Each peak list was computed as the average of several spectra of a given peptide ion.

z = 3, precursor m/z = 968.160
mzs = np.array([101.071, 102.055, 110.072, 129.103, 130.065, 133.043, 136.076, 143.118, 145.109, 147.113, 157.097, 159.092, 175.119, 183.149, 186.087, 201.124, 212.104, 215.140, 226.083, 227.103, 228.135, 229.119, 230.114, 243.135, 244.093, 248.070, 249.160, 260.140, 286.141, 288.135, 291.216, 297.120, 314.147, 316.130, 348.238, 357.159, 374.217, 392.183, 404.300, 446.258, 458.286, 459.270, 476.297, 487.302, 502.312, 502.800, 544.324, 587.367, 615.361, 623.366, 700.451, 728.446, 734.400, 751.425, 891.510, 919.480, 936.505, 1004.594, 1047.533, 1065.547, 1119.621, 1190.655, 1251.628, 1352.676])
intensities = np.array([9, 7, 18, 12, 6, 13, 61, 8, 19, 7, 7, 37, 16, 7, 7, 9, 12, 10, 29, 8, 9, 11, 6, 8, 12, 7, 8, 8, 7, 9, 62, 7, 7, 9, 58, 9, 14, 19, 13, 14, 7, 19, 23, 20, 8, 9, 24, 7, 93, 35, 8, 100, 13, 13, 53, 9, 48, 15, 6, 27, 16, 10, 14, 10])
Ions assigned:
| m/z | ion |
|---|---|
| 291.216 | y1 +K(itraq4) |
| 348.238 | y2 +G |
| 476.297 | y3 +Q |
| 623.366 | y4 +F |
| 751.425 | y5 +Q |
| 936.505 | y7 +GQ |
| 1065.547 | y8 +E |
| 1251.628 | y9 +W |
| 1352.676 | y10 +T |
| 374.217 | b2 +(itraq4)-TQ |
| 487.302 | b3 +L |
| 544.324 | b4 +G |
| 615.361 | b5 +A |
| 728.446 | b6 +I |
| 891.510 | b7 +Y |
| 1004.594 | b8 +I |
| 1119.621 | b9 +D |
| 1190.655 | b10 +A |
| 458.286 | y3-18 |
| 459.270 | y3-17 |
| 734.400 | y5-17 |
| 919.480 | y7-17 |
| 1047.533 | y8-18 |
| 587.367 | a5 |
| 700.451 | a6 |
| 186.087 | internal-GQ |
| 201.124 | internal-ID-28 |
| 215.140 | internal-LT |
| 229.119 | internal-ID |
| 248.070 | internal-SC(cam) |
| 260.140 | internal-TW-28 |
| 288.135 | internal-TW |
| 314.147 | internal-GQQ |
| 316.130 | internal-WE |
| 392.183 | internal-YID |
| 101.071 | imm Q |
| 102.055 | imm E |
| 133.043 | imm C(cam) |
| 136.076 | imm Y |
| 159.092 | imm W |
| 145.109 | whole tag |
Proposed sequence: (itraq4)-TQLGAIYIDASC(cam)LTWEGQQFQGK(itraq4), probability 99%
PTMs: an iTRAQ 4-plex tag on the N-terminus, carbamidomethylation on C12 and an iTRAQ 4-plex tag on K23
Elemental formula: C124[13C]6H200N32[15N]2O39S
Share of listed intensity explained: 80%
Backbone bonds with an ion: 18 of 22
Order taken from the database: T1-Q2, S11-L13, G17-Q18

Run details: The sample originates from Plasmodium falciparum. How were the ions fragmented? By HCD.